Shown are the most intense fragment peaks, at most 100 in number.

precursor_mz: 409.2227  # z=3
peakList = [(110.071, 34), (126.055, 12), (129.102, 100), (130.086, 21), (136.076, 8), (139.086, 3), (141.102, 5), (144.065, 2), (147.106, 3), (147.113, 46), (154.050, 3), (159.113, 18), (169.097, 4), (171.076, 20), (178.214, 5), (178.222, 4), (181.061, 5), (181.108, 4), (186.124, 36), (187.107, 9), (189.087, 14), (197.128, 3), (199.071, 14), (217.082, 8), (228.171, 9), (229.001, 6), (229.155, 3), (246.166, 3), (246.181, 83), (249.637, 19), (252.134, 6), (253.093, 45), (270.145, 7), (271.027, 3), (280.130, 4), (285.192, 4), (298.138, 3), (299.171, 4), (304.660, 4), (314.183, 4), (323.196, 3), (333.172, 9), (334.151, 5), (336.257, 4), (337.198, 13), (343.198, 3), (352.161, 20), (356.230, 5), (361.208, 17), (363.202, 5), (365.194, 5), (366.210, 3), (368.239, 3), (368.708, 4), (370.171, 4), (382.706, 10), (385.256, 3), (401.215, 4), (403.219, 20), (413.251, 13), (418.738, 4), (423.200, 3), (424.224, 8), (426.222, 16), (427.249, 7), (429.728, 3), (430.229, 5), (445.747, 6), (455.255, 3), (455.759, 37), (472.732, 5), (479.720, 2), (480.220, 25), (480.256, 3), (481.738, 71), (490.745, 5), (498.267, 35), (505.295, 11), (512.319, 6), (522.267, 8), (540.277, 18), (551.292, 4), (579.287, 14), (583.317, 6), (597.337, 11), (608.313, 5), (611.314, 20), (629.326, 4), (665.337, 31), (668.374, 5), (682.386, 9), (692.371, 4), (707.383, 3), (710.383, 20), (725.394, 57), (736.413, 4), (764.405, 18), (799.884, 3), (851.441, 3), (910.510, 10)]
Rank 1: ESVGKGAVHDVK (99%)
Modifications: none
Chemical formula: C52H88N16O18
Precursor error: +0.0 ppm
Explained intensity: 72%
Bond coverage: 11 of 11
Neutral mass: 1224.646 Da
Order not shown by the fragments: none
What each peak is: immonium H at 110.071; y1-H2O at 129.102; y1-NH3 at 130.086; y1 at 147.113; int(SV-CO) at 159.113; int(SV-H2O) at 169.097; y3++ at 181.108; int(GK) at 186.124; int(SV) at 187.107; a2 at 189.087; b2-H2O at 199.071; b2 at 217.082; y2-H2O at 228.171; y2-NH3 at 229.155; y2 at 246.181; y4++ at 249.637; int(HD) at 253.093; int(VGK) at 285.192; b3-H2O at 298.138; y5++ at 299.171; int(GKGA) at 314.183; y10+++ at 337.198; y3-H2O at 343.198; int(VHD) at 352.161; int(KGAV) at 356.230; y3 at 361.208; y7++ at 363.202; int(GAVH) at 365.194; y11+++ at 366.210; p-H2O+++ at 403.219; y8-NH3++ at 418.738; int(AVHD) at 423.200; b9-H2O++ at 424.224; y8++ at 427.249; y9++ at 455.759; y4-H2O at 480.256; b10-H2O++ at 481.738; b10++ at 490.745; y4 at 498.267; y10++ at 505.295; b11++ at 540.277; y5 at 597.337; b7-H2O at 611.314; b7 at 629.326; y6 at 668.374; y7-H2O at 707.383; b8-H2O at 710.383; y7 at 725.394; y9 at 910.510

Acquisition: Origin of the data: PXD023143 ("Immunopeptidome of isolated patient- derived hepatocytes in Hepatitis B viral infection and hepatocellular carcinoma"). The material is from Homo sapiens. Sample details: extract: HLA-I bound peptides (immunoprecipitation). Enzyme: none (no digestion step). How were the spectra acquired? On Orbitrap Fusion Lumos, using HCD.